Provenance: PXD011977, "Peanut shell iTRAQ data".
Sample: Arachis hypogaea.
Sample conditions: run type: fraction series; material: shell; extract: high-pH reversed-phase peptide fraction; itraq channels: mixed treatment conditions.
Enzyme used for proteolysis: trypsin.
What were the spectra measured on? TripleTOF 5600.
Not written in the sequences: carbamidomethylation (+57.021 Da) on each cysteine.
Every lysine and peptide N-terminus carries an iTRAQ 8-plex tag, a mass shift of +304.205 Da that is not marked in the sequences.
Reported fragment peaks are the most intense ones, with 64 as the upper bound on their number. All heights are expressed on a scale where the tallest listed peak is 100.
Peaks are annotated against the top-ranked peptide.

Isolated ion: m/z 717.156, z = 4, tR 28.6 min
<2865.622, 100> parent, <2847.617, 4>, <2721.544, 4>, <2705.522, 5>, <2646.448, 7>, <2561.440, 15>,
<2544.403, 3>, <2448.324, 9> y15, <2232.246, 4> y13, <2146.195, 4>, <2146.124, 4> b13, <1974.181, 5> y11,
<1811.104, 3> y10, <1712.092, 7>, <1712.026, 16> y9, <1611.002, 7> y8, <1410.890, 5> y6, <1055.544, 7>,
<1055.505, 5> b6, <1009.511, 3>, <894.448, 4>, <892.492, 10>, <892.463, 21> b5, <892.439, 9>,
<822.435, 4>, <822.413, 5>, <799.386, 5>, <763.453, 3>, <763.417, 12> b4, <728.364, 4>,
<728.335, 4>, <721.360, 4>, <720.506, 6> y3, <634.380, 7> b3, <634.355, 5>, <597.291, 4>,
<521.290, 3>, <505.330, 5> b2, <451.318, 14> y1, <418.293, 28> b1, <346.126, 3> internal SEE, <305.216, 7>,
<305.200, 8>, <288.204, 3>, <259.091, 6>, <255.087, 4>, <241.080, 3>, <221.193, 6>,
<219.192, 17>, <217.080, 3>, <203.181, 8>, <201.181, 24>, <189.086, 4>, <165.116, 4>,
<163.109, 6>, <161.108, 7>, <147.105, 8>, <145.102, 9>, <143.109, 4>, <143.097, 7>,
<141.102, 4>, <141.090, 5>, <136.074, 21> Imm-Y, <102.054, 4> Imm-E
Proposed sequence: ISEEEYVTSIKEEIRK
Probability: 99%
Modified residues: only the fixed ones | Formula: C106[13C]21H213N30[15N]3O40 | Calculated monoisotopic mass: 2864.6263 Da | Cleavages seen: 11 of 15